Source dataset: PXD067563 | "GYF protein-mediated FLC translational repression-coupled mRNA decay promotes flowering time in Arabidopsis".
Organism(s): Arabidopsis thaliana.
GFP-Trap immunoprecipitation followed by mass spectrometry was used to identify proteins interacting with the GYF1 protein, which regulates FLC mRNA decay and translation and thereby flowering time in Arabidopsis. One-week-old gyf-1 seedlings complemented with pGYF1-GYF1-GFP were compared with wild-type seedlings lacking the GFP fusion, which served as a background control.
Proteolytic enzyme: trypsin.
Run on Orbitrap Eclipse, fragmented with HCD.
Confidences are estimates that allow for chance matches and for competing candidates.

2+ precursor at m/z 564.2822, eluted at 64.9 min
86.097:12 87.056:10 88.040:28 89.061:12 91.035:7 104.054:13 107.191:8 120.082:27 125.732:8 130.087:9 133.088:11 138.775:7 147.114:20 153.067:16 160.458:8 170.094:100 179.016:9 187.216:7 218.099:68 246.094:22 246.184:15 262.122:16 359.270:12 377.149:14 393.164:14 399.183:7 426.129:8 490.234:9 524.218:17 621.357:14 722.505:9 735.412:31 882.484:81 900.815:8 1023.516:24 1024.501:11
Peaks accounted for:
mz,ion
147.11,y1
246.18,y2
359.27,y3
735.41,y6
882.48,y7
246.09,b2
393.16,b3
130.09,y1-NH3
87.06,a1
218.10,a2
262.12,internal-FN
377.15,internal-NFD
490.23,internal-NFDL
524.22,internal-FNFD
86.10,imm(L/I)
88.04,imm(D)
104.05,imm(M)
120.08,imm(F)
ID: NMFNFDLVK
Match confidence: 0.99
Molecular formula: C52H78N12O14S | Intensity explained: 60% | Neutral mass: 1126.550 Da